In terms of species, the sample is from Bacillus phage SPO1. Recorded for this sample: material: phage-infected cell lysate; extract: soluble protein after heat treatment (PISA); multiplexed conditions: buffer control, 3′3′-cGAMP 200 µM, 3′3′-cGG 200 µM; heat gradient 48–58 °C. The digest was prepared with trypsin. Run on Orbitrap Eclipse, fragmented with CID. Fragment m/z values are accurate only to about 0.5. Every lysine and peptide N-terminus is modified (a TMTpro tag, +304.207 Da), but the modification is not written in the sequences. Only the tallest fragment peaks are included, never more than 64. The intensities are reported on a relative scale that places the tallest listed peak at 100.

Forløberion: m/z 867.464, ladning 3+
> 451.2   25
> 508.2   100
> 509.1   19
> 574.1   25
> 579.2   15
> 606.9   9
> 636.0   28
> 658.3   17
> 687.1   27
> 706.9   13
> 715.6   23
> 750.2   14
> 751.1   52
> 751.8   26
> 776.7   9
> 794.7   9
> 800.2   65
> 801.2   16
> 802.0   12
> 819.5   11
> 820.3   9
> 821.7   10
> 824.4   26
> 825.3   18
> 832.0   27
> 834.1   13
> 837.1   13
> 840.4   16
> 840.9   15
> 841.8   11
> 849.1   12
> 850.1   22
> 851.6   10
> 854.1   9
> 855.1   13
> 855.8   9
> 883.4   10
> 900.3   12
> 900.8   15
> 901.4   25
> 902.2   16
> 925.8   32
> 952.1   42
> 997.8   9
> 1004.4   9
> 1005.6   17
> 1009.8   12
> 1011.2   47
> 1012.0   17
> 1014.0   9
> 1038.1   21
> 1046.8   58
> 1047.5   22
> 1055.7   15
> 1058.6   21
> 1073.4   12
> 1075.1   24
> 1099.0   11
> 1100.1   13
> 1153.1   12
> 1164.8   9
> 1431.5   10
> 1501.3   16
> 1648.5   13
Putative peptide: GLVLITGDNQDAFDSNGAGK 99%
Modified residues: only the fixed ones | Molecular formula: C100[13C]14H184N26[15N]4O38 | Intensity explained: 58% | Source protein: Gp21.9 (21.9, B6V2S8) | Residues: 25-44 | Taxon: Bacillus phage | Precursor neutral mass: 2599.370 Da
Assignments:
451.2 → y1 +K
508.2 → y2 +G
579.2 → y3 +A
636.0 → y4 +G
750.2 → y5 +N
837.1 → y6 +S
952.1 → y7 +D
821.7 → y13 2+
850.1 → y14 2+ +G
900.8 → y15 2+ +T
1014.0 → y17 2+ +LI
574.1 → b3 +GLV
687.1 → b4 +L
800.2 → b5 +I
901.4 → b6 +T
1073.4 → b8 +GD
658.3 → b10 2+ +NQ
715.6 → b11 2+ +D
751.1 → b12 2+ +A
1648.5 → b13 +F
925.8 → b15 2+ +DS
1011.2 → b17 2+ +NG
1046.8 → b18 2+ +A
883.4 → b6-H2O
706.9 → b11-H2O 2+ or y11 2+
509.1 → y2 isotope
801.2 → b5 isotope